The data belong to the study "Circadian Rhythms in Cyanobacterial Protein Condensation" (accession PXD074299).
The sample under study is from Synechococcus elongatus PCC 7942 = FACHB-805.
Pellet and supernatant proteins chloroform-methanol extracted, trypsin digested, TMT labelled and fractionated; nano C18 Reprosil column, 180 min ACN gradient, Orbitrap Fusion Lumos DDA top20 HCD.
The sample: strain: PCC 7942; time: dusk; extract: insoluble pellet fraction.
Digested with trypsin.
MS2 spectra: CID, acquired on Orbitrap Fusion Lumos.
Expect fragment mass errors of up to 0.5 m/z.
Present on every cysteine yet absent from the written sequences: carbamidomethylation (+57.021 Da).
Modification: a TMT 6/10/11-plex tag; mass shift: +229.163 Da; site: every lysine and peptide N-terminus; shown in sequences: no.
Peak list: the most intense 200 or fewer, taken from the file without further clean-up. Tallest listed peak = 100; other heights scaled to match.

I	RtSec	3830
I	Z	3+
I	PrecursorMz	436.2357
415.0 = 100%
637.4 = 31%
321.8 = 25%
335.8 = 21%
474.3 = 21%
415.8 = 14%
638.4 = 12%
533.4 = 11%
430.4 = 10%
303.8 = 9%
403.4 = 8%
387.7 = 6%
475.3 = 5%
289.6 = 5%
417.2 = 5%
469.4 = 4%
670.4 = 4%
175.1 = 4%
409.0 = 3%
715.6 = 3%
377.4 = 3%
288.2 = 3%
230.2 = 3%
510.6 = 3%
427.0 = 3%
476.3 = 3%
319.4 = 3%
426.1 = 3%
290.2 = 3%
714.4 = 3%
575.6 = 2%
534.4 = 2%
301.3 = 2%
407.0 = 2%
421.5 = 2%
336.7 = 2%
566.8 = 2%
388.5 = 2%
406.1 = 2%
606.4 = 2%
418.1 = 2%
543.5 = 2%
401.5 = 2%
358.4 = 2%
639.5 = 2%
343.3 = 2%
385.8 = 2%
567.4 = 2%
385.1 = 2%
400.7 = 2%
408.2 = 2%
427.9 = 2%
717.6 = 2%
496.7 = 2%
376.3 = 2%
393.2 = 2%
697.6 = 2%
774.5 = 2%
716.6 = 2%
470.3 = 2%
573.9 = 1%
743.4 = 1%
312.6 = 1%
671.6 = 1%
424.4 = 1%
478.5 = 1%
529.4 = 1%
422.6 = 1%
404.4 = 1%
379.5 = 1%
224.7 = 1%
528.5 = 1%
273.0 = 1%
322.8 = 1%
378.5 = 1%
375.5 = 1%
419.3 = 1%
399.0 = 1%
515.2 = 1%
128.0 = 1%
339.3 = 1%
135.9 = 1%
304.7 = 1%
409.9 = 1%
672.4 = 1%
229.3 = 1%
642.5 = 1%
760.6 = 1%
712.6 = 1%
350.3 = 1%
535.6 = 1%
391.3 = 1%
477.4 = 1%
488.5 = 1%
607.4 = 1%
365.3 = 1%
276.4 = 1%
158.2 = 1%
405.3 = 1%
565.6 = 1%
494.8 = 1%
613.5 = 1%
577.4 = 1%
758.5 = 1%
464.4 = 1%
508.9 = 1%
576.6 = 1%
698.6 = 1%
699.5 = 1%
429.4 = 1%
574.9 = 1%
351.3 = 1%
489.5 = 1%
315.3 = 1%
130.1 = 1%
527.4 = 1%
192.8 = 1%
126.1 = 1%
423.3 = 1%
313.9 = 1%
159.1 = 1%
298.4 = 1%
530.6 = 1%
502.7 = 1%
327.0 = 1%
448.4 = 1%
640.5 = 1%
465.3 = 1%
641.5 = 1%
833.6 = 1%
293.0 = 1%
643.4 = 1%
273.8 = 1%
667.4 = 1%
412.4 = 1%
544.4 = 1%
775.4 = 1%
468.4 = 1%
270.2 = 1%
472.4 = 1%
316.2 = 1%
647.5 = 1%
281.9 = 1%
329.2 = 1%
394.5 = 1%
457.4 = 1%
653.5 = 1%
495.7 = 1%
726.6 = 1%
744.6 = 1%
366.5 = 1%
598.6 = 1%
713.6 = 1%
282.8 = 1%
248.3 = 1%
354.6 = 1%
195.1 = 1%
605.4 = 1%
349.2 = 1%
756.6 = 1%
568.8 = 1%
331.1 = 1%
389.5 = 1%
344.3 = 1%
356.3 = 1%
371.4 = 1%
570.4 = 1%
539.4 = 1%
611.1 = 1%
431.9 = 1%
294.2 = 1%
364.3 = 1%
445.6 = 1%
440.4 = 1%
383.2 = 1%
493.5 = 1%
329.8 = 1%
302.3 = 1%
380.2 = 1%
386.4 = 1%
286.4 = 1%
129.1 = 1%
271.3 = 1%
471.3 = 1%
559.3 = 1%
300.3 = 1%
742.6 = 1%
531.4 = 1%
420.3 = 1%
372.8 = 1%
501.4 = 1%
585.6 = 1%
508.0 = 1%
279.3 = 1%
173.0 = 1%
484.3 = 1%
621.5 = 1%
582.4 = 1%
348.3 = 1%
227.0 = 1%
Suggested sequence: M(+15.99)VGHYWLR (prob. 0.99)
PTMs: oxidation on M1
Bonds covered: 6 of 7
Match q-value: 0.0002
Measured neutral mass: 1305.685 Da
Residues the ladder does not order: V2-G3
Marked peaks: {"175.1": "y1", "288.2": "y2", "335.8": "b4^2+", "377.4": "b1", "378.5": "b1 isotope", "387.7": "y5^2+", "417.2": "b5^2+", "430.4": "precursor-18^3+", "474.3": "y3", "475.3": "y3 isotope", "533.4": "b3", "534.4": "b3 isotope", "566.8": "b7^2+", "637.4": "y4", "638.4": "y4 isotope", "670.4": "b4"}